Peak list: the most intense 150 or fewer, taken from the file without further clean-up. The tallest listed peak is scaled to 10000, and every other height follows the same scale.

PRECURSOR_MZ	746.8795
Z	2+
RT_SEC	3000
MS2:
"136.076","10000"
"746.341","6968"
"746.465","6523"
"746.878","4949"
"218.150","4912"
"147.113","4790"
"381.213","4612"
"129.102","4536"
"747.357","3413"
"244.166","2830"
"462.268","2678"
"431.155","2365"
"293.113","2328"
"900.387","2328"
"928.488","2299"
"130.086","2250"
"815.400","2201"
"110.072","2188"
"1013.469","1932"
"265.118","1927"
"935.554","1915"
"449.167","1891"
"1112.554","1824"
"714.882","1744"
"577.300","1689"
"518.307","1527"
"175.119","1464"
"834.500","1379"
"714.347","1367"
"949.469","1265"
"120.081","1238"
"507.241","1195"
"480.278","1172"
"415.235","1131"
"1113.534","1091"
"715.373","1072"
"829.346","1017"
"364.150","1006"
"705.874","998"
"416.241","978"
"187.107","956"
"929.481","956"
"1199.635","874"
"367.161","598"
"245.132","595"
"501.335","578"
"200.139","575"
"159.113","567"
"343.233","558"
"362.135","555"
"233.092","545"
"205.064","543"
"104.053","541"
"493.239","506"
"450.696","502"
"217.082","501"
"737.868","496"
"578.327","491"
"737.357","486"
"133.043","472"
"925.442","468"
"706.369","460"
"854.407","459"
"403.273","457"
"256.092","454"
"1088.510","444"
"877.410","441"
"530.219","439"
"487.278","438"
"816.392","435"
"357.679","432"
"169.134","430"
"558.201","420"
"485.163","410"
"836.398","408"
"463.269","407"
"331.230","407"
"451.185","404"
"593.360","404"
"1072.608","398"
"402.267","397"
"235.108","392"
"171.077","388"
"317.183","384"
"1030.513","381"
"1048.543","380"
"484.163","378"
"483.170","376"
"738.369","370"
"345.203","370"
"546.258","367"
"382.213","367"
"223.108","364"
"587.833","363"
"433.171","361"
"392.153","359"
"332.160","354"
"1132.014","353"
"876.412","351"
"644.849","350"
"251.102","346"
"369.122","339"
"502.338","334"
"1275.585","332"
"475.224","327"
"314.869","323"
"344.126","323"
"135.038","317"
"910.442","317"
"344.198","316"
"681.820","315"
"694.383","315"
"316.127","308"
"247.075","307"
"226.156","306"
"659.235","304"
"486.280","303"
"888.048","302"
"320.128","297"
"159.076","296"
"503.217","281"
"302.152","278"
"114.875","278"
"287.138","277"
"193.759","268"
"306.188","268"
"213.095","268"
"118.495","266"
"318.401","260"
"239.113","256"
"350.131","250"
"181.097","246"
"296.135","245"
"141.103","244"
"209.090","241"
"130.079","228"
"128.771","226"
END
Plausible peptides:
#1 M[Oxidation]GDTHTGLALVYAK [99%]
Elemental formula: C65H105N17O21S
Theoretical neutral mass: 1491.7392 Da
Mass error: +3.5 ppm
Explained intensity: 43%
Bonds covered: 10 of 13
From protein: von Willebrand factor A domain-containing protein 1 (VWA1, Q6PCB0)
Neutral mass: 1491.744 Da
Annotation: 104.053 imm. M, 110.072 imm. H, 129.102 y1-H2O, 130.086 y1-NH3, 136.076 imm. Y, 147.113 y1, 159.076 int TG, 200.139 y2-H2O, 205.064 b2, 217.082 int DT, 218.150 y2, 235.108 int YA, 239.113 int TH, 256.092 b3-CH4SO, 296.135 int HTG, 381.213 y3, 382.213 y3 13C, 450.696 b9^2, 480.278 y4, 507.241 b10^2, 558.201 b5, 578.327 y11-H2O^2, 593.360 y5, 644.849 y12^2, 659.235 b6, 737.868 parent-H2O^2, 738.369 parent-H2O^2 13C, 746.878 parent^2, 829.346 b8, 834.500 y8, 900.387 b9, 935.554 y9, 949.469 b10-CH4SO, 1013.469 b10, 1048.543 b11-CH4SO, 1072.608 y10, 1112.554 b11, 1275.585 b12
Likely co-fragmented peptide: YEASILTHDSSIR (2+), giving 175.119 y1, 293.113 b2, 364.150 b3, 451.185 b4, 462.268 y4, 714.347 y6, 815.400 y7, 928.488 y8, 1199.635 y11

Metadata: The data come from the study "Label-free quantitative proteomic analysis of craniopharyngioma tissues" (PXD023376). The sample comes from Homo sapiens. Sample conditions: material: tumor tissue; clinical group: papillary craniopharyngioma. Enzyme: trypsin. Acquisition details: instrument Q Exactive Plus, fragmentation HCD.